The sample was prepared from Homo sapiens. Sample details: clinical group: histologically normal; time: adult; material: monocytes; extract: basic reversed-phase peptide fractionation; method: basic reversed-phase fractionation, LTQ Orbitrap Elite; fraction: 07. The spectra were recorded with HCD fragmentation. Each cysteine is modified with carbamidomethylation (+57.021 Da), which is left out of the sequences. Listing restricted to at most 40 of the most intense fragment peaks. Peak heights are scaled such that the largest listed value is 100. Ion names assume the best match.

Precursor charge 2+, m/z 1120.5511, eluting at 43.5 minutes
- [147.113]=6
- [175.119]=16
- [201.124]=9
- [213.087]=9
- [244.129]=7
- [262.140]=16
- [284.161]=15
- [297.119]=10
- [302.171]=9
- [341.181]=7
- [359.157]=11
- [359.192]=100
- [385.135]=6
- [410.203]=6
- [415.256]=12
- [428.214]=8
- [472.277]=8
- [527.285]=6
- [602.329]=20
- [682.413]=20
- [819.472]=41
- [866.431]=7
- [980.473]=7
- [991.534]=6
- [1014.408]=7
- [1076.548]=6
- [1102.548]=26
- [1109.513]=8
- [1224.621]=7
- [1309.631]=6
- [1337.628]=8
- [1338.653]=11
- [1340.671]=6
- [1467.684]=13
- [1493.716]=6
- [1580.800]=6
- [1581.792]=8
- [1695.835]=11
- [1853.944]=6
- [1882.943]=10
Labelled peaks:
ion	m/z
y1 +K	147.113
y2 +D	262.140
y3 +P	359.192
y4 +I	472.277
y6 +PL	682.413
y7 +H	819.472
y12	1338.653
y13 +E	1467.684
b3 +STL	302.171
y2-H2O	244.129
y3-H2O	341.181
b3-H2O	284.161
b5-H2O	428.214
b6-H2O	527.285
internal-LS	201.124
internal-PD	213.087
internal-SGVD	359.157
Call: STLSGVDLENGTCSHPLIPDK, 0.98
Modifications: only the fixed ones
Theoretical neutral mass: 2239.0791 Da
Precursor error: +3.8 ppm
Share of listed intensity explained: 58%
From protein: Isoleucine--tRNA ligase, mitochondrial (IARS2, Q9NSE4)
Location: 352-372
Protein's organism: Homo sapiens
Neutral mass: 2239.088 Da
Order not shown by the fragments: S1-L3, S4-L8, N10-S14, P16-L17